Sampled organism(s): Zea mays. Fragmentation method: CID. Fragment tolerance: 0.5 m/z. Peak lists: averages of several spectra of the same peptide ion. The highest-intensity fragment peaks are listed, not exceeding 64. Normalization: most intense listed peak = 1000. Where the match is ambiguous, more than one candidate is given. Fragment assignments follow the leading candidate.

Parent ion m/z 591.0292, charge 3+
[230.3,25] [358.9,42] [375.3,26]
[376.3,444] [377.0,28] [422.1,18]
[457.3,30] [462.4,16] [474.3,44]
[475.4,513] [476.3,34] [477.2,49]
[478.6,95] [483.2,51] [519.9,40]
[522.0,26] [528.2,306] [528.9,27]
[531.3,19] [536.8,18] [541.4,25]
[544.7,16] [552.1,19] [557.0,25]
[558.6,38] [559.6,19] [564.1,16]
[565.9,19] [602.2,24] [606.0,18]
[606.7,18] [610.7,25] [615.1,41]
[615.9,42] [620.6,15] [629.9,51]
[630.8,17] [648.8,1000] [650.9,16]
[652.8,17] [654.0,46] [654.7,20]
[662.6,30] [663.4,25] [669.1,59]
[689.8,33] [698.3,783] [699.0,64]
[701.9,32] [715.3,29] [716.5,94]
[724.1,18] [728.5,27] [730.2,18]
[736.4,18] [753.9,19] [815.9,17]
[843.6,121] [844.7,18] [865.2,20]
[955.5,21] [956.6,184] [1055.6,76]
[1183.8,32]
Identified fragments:
y1 +K[+229.1629]: 376.3
y2 +V: 475.4
y4 +QL: 716.5
y4++: 358.9
b5: 728.5
b6 +D: 843.6
b7 +I: 956.6
b7++: 478.6
b8 +V: 1055.6
b8++: 528.2
b9 +Q: 1183.8
b10++ +L: 648.8
b11++ +V: 698.3
y2 isotope: 476.3
b6 isotope: 844.7
What it could be:
1. [+229.1629]-NVDGLDIVQLVK[+229.1629] (confidence 0.99)
Modified residues: a TMT 6/10/11-plex tag on the N-terminus and a TMT 6/10/11-plex tag on K12
Explained intensity: 74%